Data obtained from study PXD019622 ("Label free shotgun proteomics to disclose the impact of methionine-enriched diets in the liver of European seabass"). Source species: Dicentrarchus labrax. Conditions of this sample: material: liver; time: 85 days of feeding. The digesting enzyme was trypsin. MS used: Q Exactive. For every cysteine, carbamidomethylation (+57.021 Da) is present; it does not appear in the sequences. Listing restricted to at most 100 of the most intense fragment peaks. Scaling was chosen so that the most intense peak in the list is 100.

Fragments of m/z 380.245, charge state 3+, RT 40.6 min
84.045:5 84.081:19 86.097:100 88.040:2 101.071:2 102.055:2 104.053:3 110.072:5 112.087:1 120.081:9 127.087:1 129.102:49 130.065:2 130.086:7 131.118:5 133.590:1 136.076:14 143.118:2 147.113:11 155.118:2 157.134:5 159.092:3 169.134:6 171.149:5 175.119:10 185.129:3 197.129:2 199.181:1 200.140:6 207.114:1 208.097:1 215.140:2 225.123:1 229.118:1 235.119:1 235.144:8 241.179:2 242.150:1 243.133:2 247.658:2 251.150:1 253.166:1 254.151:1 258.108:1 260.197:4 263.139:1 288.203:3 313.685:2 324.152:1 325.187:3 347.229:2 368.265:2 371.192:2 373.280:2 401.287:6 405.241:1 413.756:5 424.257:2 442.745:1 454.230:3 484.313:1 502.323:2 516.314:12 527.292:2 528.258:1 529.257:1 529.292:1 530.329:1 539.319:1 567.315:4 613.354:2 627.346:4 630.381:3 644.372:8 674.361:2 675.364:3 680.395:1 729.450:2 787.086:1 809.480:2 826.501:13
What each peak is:
147.11  y1
260.20  y2
373.28  y3
502.32  y4
630.38  y5
729.45  y6
826.50  y7
413.76  y7++
185.13  b2
129.10  y1-H2O
130.09  y1-NH3
484.31  y4-H2O
613.35  y5-NH3
809.48  y7-NH3
405.24  y7-NH3++
197.13  b4-NH3++
157.13  a2
325.19  int PVQ
371.19  int QEL
454.23  int PVQE
567.32  int PVQEL
680.40  int PVQELI
84.05  Imm-E-H2O
84.08  Imm-K-NH3
86.10  Imm-L/I
101.07  Imm-Q
102.06  Imm-E
Putative peptide: LAKPVQELIK
Reliability: 0.99
Also possible: none close
Modifications: none; Formula: C53H95N13O14; Theoretical neutral mass: 1137.7121 Da; Observed mass: 1137.713 Da